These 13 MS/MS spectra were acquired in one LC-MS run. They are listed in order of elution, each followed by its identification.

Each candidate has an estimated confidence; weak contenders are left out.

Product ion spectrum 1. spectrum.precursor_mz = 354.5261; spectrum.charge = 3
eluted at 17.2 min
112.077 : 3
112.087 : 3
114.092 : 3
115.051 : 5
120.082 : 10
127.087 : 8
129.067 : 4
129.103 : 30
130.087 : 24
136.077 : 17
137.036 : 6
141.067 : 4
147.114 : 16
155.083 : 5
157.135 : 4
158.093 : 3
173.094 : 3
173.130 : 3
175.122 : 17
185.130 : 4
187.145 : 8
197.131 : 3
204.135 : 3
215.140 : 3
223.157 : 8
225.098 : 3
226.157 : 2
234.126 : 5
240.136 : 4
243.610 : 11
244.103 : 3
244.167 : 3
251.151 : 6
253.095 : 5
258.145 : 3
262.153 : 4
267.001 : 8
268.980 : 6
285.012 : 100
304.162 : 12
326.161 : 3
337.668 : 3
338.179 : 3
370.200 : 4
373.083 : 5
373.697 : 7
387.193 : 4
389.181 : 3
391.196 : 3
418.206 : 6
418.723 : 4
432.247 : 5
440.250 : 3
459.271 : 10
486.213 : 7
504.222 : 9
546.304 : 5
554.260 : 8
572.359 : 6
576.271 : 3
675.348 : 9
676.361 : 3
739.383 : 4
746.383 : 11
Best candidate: TTLAEKNER
Conf.: fairly high
Matched intensity: 15% | Order not shown by the fragments: T1-L3
Assigned peaks: 175.122 = y1, 304.162 = y2, 746.383 = y6, 675.348 = y5, 373.697 = y6²⁺, 418.206 = y3, 546.304 = y4, 158.093 = y1-NH3, 112.087 = Imm-R-NH3, 338.179 = y5²⁺

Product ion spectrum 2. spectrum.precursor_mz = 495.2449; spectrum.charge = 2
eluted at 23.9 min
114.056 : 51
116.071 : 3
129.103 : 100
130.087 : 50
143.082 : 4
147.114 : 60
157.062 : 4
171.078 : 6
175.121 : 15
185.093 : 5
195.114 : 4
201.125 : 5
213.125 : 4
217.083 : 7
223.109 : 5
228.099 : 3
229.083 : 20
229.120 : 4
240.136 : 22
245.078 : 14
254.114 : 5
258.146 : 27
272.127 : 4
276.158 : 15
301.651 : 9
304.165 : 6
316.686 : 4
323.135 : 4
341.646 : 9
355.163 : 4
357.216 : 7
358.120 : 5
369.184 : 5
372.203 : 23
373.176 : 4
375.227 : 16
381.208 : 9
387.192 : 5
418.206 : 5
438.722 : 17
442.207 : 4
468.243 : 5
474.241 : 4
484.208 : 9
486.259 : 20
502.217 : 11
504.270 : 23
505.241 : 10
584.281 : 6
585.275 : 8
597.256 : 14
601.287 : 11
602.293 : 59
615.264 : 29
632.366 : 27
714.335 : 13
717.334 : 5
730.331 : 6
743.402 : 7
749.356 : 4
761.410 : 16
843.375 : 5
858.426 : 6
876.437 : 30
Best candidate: (+42.01)-ADEKEVEK
Conf.: high
Matched intensity: 72% | Order not shown by the fragments: none
Assigned peaks: 129.103 = y1-H2O, 147.114 = y1, 114.056 = b1, 130.087 = y1-NH3, 876.437 = y7, 615.264 = b5, 632.366 = y5, 258.146 = y2-H2O, 504.270 = y4, 372.203 = y6-H2O²⁺, 229.083 = b2, 486.259 = y4-H2O, 438.722 = y7²⁺, 761.410 = y6, 375.227 = y3, 276.158 = y2, 245.078 = internal-DE, 597.256 = b5-H2O, 714.335 = b6, 502.217 = internal-DEKE, 381.208 = y6²⁺, 743.402 = y6-H2O, 217.083 = internal-DE-CO, 357.216 = y3-H2O, 858.426 = y7-H2O, 843.375 = b7, 201.125 = internal-EV-CO, 387.192 = internal-EKE, 355.163 = internal-DEK-H2O, 373.176 = internal-DEK, 229.120 = internal-EV, 316.686 = y5²⁺

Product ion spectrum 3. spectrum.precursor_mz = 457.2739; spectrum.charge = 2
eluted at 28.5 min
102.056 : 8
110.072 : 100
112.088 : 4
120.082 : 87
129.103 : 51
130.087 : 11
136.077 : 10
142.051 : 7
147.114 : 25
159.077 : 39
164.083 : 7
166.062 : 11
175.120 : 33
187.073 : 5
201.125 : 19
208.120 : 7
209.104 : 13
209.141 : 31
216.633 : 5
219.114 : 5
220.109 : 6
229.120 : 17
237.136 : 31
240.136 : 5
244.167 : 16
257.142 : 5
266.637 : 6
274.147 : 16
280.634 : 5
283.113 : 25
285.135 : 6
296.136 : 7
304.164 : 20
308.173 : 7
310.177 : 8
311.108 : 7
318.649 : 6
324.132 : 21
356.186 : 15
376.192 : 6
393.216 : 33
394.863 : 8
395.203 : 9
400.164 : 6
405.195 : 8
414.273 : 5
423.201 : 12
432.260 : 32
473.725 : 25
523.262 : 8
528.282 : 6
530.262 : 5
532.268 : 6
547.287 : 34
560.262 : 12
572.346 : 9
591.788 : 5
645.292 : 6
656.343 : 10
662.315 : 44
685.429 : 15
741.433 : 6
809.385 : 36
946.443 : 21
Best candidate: VELAEKPK
Conf.: fairly high
Matched intensity: 16% | Order not shown by the fragments: V1-E2, A4-K6
Assigned peaks: 129.103 = y1-H2O, 147.114 = y1, 201.125 = a2, 229.120 = b2, 244.167 = y2, 685.429 = y6, 130.087 = y1-NH3, 572.346 = y5, 102.056 = Imm-E

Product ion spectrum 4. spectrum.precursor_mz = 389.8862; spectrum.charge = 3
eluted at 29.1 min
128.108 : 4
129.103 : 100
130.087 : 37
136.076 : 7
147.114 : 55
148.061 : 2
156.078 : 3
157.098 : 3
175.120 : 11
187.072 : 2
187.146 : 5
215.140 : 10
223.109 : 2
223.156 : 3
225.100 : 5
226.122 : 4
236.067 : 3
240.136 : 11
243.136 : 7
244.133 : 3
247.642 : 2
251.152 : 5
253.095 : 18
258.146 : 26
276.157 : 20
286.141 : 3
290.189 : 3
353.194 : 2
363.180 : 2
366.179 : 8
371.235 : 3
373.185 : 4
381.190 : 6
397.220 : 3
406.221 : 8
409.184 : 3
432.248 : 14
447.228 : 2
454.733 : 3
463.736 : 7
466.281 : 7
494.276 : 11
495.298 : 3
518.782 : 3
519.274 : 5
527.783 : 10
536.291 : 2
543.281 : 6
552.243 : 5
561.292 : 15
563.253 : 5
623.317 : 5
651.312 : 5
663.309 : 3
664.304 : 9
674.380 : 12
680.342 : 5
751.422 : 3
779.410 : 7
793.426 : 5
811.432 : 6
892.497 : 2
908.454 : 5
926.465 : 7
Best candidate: LKDHLEGVEK
Conf.: high
Matched intensity: 78% | Order not shown by the fragments: none
Assigned peaks: 129.103 = y1-H2O, 147.114 = y1, 130.087 = y1-NH3, 258.146 = y2-H2O, 276.157 = y2, 253.095 = internal-DH, 561.292 = y5, 432.248 = y4, 674.380 = y6, 494.276 = b4, 527.783 = y9²⁺, 215.140 = internal-LE-CO, 406.221 = y7²⁺, 366.179 = internal-DHL, 463.736 = y8²⁺, 243.136 = internal-LE, 926.465 = y8, 466.281 = a4, 811.432 = y7, 543.281 = y5-H2O, 381.190 = internal-KDH, 225.100 = internal-DH-CO, 908.454 = y8-H2O, 519.274 = y9-NH3²⁺, 251.152 = internal-HL, 793.426 = b7, 454.733 = y8-H2O²⁺, 157.098 = internal-GV, 286.141 = internal-EGV, 244.133 = internal-KD, 223.156 = internal-HL-CO, 397.220 = b7²⁺, 518.782 = y9-H2O²⁺, 892.497 = b8, 187.072 = internal-EG, 247.642 = b4²⁺

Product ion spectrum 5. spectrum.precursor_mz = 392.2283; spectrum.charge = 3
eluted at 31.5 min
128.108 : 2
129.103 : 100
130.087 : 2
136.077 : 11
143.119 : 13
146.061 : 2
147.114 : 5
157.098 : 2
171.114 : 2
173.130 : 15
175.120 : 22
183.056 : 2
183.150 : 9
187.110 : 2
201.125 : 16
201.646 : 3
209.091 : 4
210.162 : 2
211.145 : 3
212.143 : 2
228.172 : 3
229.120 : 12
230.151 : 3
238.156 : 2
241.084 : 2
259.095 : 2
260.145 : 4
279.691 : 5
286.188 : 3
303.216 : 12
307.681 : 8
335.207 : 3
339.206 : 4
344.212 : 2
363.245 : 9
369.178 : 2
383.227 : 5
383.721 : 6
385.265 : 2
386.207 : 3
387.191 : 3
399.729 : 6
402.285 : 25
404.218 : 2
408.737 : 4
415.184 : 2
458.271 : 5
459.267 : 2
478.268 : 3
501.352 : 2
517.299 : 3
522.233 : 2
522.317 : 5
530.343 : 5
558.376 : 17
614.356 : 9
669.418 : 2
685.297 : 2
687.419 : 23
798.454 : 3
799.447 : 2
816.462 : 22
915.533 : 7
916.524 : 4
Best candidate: MKVEEGVVKR
Conf.: high
Matched intensity: 37% | Order not shown by the fragments: none
Assigned peaks: 402.285 = y3, 687.419 = y6, 175.120 = y1, 816.462 = y7, 558.376 = y5, 303.216 = y2, 915.533 = y8, 399.729 = y7-H2O²⁺, 458.271 = y8²⁺, 522.317 = y9²⁺, 279.691 = y5²⁺, 408.737 = y7²⁺, 260.145 = b2, 798.454 = y7-H2O, 335.207 = y6-H2O²⁺, 286.188 = y2-NH3, 201.646 = y3²⁺, 501.352 = y4, 344.212 = y6²⁺, 415.184 = internal-VEEG

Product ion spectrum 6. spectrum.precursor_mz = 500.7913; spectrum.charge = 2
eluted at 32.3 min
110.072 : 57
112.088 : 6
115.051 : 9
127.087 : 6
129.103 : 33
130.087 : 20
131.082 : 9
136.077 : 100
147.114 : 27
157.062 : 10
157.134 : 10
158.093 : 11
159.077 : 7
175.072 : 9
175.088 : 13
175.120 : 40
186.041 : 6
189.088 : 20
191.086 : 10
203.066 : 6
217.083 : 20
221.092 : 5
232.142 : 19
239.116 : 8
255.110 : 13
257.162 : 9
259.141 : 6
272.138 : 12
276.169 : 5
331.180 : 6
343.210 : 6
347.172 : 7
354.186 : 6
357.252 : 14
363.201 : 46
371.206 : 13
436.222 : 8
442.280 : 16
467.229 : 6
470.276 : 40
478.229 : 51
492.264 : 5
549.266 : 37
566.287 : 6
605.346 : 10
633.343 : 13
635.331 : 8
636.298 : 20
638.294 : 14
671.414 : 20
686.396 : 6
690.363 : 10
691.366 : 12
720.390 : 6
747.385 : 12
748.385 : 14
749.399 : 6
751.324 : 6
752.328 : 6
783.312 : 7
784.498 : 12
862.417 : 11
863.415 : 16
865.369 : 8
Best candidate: SEIGKEPLK
Conf.: fairly high
Matched intensity: 17% | Order not shown by the fragments: S1-E2, G4-E6, P7-L8
Assigned peaks: 129.103 = y1-H2O, 147.114 = y1, 217.083 = b2, 671.414 = y6, 189.088 = a2, 130.087 = y1-NH3, 357.252 = y3, 784.498 = y7

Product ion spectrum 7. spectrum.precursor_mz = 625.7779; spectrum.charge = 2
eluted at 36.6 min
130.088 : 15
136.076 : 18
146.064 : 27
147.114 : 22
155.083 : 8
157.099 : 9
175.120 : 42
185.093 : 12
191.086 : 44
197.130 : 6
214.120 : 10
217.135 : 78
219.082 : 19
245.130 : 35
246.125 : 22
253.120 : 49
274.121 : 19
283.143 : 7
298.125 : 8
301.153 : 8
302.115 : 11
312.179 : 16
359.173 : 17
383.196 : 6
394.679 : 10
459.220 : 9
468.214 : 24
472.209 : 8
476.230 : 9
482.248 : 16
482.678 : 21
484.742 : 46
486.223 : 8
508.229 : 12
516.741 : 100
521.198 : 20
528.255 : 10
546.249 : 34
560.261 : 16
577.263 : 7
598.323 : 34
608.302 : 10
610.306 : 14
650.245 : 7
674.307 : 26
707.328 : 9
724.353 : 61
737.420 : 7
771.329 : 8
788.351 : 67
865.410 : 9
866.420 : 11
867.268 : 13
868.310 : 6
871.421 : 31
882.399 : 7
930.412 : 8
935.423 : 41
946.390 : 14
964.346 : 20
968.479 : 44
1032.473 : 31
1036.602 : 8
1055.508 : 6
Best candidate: MSPFNQSM(+15.99)HR
Conf.: high
Matched intensity: 56% | Order not shown by the fragments: none
Assigned peaks: 516.741 = y8²⁺, 788.351 = y6, 724.353 = y6-CH4SO, 484.742 = y8-CH4SO²⁺, 968.479 = y8-CH4SO, 191.086 = a2, 175.120 = y1, 935.423 = y7, 546.249 = y4, 871.421 = y7-CH4SO, 1032.473 = y8, 674.307 = y5, 468.214 = y7²⁺, 219.082 = b2, 359.173 = internal-PFN, 560.261 = y9²⁺, 482.248 = y4-CH4SO, 312.179 = y2, 610.306 = y5-CH4SO, 508.229 = y8-NH3²⁺, 394.679 = y6²⁺, 528.255 = y9-CH4SO²⁺, 459.220 = y3, 771.329 = y6-NH3, 298.125 = b3-H2O, 1055.508 = y9-CH4SO

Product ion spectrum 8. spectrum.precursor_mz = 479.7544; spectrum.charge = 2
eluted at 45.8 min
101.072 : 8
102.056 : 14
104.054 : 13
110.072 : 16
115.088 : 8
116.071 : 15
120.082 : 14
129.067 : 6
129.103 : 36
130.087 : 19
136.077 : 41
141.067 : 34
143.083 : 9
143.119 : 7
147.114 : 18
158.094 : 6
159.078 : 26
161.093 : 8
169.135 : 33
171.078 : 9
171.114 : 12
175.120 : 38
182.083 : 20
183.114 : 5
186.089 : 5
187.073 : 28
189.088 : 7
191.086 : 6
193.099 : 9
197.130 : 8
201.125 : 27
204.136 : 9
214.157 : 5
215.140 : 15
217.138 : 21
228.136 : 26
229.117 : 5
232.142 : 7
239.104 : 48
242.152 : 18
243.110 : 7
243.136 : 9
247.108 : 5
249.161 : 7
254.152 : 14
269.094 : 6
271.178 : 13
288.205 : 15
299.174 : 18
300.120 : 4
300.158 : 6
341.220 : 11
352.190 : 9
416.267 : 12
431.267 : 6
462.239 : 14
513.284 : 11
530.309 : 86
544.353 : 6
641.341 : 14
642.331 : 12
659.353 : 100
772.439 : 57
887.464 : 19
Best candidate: ADLENQLR
Conf.: high
Matched intensity: 42% | Order not shown by the fragments: none
Assigned peaks: 659.353 = y5, 530.309 = y4, 772.439 = y6, 175.120 = y1, 187.073 = b2, 159.078 = a2, 887.464 = y7, 288.205 = y2, 102.056 = Imm-E, 641.341 = y5-H2O, 271.178 = y2-NH3, 642.331 = y5-NH3, 416.267 = y3, 513.284 = y4-NH3, 101.072 = Imm-Q, 300.158 = b3, 158.094 = y1-NH3

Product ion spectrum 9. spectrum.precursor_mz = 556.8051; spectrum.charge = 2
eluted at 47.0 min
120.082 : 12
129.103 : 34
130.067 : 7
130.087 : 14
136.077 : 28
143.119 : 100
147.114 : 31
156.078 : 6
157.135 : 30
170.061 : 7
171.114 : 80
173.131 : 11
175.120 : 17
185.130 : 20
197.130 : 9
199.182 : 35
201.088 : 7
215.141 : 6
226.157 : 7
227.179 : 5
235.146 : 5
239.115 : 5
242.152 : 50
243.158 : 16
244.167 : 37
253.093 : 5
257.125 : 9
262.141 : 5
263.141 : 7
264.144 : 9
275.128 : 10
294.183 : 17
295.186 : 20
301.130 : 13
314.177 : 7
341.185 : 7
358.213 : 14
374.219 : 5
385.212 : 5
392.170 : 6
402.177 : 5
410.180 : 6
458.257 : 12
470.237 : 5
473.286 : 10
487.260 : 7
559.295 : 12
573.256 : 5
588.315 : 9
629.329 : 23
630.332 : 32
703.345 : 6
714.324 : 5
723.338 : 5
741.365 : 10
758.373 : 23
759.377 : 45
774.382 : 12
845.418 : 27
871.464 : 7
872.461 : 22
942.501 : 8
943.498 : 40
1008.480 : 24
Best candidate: AVALEAAENPK
Conf.: high
Matched intensity: 42% | Order not shown by the fragments: A1-V2
Assigned peaks: 143.119 = a2, 171.114 = b2, 242.152 = b3, 244.167 = y2, 129.103 = y1-H2O, 147.114 = y1, 629.329 = y6, 758.373 = y7, 130.087 = y1-NH3, 358.213 = y3, 942.501 = y9, 226.157 = y2-H2O, 871.464 = y8, 341.185 = y3-NH3, 487.260 = y4, 385.212 = internal-ALEA

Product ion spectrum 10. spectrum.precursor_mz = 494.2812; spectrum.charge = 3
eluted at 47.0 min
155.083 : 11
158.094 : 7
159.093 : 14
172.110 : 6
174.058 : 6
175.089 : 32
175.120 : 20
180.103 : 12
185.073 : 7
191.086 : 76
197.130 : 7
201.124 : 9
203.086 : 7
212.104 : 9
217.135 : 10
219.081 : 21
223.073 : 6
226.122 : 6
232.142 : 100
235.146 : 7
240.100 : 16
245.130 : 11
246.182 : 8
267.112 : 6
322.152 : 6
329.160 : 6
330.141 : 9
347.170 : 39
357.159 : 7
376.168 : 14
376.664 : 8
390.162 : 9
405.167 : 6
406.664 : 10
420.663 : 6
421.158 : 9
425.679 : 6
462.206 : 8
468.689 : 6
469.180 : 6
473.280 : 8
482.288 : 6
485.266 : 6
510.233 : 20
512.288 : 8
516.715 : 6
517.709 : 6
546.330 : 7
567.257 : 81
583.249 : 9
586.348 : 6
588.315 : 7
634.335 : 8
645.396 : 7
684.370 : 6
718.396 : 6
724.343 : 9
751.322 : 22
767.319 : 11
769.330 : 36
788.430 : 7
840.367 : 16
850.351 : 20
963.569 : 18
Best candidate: IM(+15.99)EKPQLLHEVK
Conf.: fairly high
Matched intensity: 9% | Order not shown by the fragments: M2-E3, P5-L8, H9-E10, V11-K12
Assigned peaks: 963.569 = y8, 390.162 = b3, 246.182 = y2, 473.280 = y8-H2O²⁺, 512.288 = y4, 197.130 = b2-CH4SO, 546.330 = y9²⁺, 485.266 = b8²⁺, 684.370 = y11²⁺, 482.288 = y8²⁺

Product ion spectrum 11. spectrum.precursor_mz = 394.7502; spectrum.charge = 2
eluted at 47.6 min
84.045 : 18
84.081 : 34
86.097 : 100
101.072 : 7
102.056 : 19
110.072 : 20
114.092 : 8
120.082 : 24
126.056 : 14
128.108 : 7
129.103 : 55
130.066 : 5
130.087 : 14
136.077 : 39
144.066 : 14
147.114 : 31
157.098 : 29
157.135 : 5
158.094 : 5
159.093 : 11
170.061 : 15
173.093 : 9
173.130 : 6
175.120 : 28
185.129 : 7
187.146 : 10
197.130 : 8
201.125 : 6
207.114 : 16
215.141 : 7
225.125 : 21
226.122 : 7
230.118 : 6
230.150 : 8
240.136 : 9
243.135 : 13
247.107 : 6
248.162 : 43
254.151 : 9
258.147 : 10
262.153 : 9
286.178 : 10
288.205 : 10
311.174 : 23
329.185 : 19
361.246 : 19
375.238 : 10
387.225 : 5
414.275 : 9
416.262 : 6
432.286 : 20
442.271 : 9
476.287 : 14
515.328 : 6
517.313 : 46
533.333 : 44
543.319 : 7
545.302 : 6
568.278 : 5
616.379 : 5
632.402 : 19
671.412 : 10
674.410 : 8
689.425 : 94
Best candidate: VGVTALTK
Conf.: high
Matched intensity: 57% | Order not shown by the fragments: none
Assigned peaks: 86.097 = Imm-L/I, 689.425 = y7, 129.103 = a2, 533.333 = y5, 248.162 = y2, 84.081 = Imm-K-NH3, 147.114 = y1, 157.098 = b2, 432.286 = y4, 329.185 = internal-GVTA, 361.246 = y3, 632.402 = y6, 130.087 = y1-NH3, 258.147 = internal-GVT, 187.146 = internal-LT-CO, 671.412 = y7-H2O, 286.178 = internal-TAL, 240.136 = internal-GVT-H2O, 173.093 = internal-TA, 414.275 = y4-H2O, 230.150 = y2-H2O, 197.130 = internal-LT-H2O, 185.129 = internal-AL, 215.141 = internal-LT, 173.130 = internal-VT-CO, 201.125 = internal-VT, 387.225 = internal-TALT, 157.135 = internal-AL-CO

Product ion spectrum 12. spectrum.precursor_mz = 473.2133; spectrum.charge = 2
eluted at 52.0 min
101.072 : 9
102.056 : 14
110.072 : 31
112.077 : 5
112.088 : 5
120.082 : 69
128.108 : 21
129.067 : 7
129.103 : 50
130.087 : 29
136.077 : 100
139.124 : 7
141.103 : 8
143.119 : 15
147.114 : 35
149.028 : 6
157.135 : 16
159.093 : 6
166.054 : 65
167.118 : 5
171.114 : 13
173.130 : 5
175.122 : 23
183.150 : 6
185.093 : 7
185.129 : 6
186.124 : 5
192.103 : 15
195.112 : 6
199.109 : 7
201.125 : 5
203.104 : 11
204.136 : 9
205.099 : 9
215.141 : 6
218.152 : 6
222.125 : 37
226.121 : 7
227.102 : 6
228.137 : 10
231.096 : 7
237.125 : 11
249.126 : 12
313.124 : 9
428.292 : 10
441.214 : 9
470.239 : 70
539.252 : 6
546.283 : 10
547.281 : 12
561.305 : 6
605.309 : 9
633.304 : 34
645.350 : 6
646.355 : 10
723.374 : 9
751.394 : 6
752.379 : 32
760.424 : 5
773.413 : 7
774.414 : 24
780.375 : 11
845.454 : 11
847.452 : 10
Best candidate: RTPDYFM(+15.99)
Conf.: fairly high
Matched intensity: 42% | Order not shown by the fragments: R1-D4
Assigned peaks: 136.077 = Imm-Y, 470.239 = b4, 120.082 = Imm-F, 166.054 = y1, 633.304 = b5, 752.379 = a6, 102.056 = y1-CH4SO, 249.126 = y2-CH4SO, 780.375 = b6, 313.124 = y2, 441.214 = precursor-CH4SO²⁺, 605.309 = a5, 112.088 = Imm-R-NH3

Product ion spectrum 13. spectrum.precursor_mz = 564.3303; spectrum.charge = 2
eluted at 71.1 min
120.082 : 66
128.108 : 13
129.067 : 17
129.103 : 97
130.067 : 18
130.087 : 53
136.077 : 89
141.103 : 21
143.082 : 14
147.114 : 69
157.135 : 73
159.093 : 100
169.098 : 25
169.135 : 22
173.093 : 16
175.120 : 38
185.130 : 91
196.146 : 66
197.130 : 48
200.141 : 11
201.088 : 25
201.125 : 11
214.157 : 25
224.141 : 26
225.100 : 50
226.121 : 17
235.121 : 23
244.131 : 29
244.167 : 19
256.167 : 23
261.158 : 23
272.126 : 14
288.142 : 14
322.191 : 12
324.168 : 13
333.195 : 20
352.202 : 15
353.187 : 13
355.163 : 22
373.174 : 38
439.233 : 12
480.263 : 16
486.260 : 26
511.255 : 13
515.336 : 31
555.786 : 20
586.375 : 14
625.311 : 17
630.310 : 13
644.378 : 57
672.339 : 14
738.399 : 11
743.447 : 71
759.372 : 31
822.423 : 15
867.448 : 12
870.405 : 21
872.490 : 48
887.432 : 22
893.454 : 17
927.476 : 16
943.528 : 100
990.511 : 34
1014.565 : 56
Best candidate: IAAEVELQVR
Conf.: high
Matched intensity: 29% | Order not shown by the fragments: L7-V9
Assigned peaks: 943.528 = y8, 185.130 = b2, 157.135 = a2, 743.447 = y6, 644.378 = y5, 1014.565 = y9, 872.490 = y7, 175.120 = y1, 515.336 = y4, 256.167 = b3, 272.126 = internal-AAE

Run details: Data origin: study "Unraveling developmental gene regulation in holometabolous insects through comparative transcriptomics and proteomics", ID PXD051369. Organism(s): Bombyx mori. Experimental condition: material: whole animal; time: egg, freshly laid (white); stage: egg. The protease here was trypsin. Acquired on Orbitrap Exploris 480 with HCD.